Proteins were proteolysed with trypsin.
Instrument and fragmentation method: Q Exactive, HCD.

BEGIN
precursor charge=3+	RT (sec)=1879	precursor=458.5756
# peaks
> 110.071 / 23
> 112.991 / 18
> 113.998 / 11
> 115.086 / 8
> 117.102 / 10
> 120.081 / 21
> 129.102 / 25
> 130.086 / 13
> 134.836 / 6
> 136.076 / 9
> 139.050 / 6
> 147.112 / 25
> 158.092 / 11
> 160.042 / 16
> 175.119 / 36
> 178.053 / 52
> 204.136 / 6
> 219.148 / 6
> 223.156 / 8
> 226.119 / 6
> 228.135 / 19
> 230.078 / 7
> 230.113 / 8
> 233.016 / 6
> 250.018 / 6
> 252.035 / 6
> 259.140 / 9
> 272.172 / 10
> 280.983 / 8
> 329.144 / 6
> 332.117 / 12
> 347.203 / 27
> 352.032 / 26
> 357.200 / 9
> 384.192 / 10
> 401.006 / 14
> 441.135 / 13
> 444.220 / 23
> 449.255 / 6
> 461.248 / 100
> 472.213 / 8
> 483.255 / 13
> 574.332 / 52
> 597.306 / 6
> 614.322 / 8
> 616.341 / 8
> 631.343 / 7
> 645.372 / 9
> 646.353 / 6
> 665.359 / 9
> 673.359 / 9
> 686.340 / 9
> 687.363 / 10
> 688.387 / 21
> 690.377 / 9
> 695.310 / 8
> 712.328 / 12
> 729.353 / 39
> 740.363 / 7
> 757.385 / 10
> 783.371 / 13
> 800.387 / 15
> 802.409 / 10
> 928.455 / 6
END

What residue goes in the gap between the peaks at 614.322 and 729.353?
Gap of 115.031 observed, consistent with residue mass 115.027 for aspartate (D).

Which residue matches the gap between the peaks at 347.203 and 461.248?
Delta = 114.045; match: asparagine (N) (residue mass 114.043).

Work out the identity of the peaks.
158.09: y1-NH3
175.12: y1
226.12: b2-H2O
228.14: int. LN
230.08: int. ND
259.14: y2-NH3
329.14: int. VND
347.20: y3
384.19: b3-NH3
444.22: y4-NH3
461.25: y4
483.26: b4-NH3
574.33: y5
597.31: b5-NH3
614.32: b5
645.37: y6
687.36: prec^2+
712.33: b6-NH3
729.35: b6
783.37: b7-NH3
800.39: b7

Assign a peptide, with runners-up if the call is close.
KDR(cit)VNDALNATR
P(correct): 99%

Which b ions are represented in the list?
b5, b6 and b7.